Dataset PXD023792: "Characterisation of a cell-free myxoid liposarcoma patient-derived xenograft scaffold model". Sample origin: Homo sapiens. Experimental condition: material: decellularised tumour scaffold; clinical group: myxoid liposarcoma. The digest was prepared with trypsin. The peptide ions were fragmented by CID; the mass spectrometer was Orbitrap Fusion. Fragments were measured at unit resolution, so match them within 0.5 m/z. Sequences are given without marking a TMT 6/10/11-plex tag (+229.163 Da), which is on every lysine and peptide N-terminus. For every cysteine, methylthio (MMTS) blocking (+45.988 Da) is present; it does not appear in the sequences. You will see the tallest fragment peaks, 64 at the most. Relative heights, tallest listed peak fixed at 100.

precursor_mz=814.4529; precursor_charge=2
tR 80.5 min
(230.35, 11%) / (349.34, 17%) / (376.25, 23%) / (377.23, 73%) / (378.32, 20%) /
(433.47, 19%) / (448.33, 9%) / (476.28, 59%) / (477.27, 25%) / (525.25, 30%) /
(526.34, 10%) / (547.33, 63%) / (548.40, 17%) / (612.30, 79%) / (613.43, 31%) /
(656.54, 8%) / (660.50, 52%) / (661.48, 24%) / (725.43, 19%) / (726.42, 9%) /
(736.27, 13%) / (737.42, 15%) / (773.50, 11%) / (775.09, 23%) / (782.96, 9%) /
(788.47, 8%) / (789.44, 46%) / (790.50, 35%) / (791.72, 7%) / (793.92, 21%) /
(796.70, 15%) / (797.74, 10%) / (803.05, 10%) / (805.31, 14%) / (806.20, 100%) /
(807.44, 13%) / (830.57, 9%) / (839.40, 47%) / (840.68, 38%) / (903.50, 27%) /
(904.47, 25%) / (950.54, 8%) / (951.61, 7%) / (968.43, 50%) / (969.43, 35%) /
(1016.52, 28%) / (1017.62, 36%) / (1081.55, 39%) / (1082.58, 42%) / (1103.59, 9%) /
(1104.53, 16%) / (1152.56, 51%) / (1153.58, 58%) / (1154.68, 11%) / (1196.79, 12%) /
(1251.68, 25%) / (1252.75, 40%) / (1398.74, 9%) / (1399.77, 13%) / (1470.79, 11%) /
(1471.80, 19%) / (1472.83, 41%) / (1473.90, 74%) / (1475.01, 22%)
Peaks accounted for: 612.30 y3, 377.23 b1, 547.33 b3, 476.28 b2, 660.50 b4, 1152.56 y8, 968.43 y6, 839.40 y5, 789.44 b5, 1252.75 b9, 1081.55 y7, 969.43 y6 M+1, 613.43 y3 M+1, 525.25 y2, 1016.52 b7, 903.50 b6, 477.27 b2 M+1, 1251.68 y9, 661.48 b4 M+1, 376.25 y1, 378.32 b1 M+1, 725.43 y4, 548.40 b3 M+1, 349.34 a1, 805.31 precursor-H2O++, 526.34 y2 M+1, 448.33 a2, 726.42 y4 M+1, 1103.59 b8, 950.54 y6-H2O
Rank 1: FVALENISCK
P(correct): 99%
Could also be: nothing close
Molecular formula: C67[13C]8H124N14[15N]2O19S2
Calculated monoisotopic mass: 1626.8879 Da
Share of listed intensity explained: 56%
Bonds covered: 9 of 9
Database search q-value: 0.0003
Protein: Nuclear protein localization protein 4 homolog (NPLOC4, Q8TAT6)
Protein positions: 180-189
Protein's organism: Homo sapiens
Measured neutral mass: 1626.891 Da